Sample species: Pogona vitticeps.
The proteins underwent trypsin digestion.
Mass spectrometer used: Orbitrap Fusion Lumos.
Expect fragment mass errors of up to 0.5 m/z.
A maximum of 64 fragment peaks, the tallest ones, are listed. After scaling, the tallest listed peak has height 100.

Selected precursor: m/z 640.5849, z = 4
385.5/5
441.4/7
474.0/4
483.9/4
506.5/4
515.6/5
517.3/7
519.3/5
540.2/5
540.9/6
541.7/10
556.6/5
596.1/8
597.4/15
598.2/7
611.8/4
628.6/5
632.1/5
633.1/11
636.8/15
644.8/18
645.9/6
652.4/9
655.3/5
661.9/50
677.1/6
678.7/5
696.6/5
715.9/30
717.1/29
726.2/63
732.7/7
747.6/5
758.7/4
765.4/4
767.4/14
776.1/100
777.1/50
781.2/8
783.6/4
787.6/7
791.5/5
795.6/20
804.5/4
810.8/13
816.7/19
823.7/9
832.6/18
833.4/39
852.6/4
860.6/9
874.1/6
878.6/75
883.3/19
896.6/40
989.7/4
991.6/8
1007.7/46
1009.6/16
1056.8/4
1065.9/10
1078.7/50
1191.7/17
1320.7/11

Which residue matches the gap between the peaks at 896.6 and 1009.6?
The gap equals 113.0 and corresponds to leucine or isoleucine (L/I), which has a residue mass of 113.1.

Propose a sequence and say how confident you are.
LSTKDSYTLTEELAEYAEIRVK
ID confidence: 99%
Other candidates: none found

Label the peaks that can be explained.
| m/z | ion |
|---|---|
| 515.6 | y4 |
| 715.9 | y6 |
| 776.1 | y13^2 |
| 795.6 | b7 |
| 823.7 | y14-18^2 |
| 832.6 | y14^2 or b15-18^2 |
| 860.6 | y7-18 |
| 878.6 | y7 |
| 883.3 | y15^2 |
| 896.6 | b8 |
| 989.7 | y8-18 |
| 991.6 | b9-18 |
| 1007.7 | y8 |
| 1009.6 | b9 |
| 1065.9 | y18^2 |
| 1078.7 | y9 |
| 1191.7 | y10 |
| 1320.7 | y11 |

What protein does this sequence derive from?
Myelin-associated glycoprotein isoform X2 (MAG, A0A6J0V3V9), residues 600 to 621.

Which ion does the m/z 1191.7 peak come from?
m/z: 1191.7 | Ion: y10 | Description: the last 10 residues (LAEYAEIRVK), charge 1+

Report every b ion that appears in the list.
b7, b8 and b9.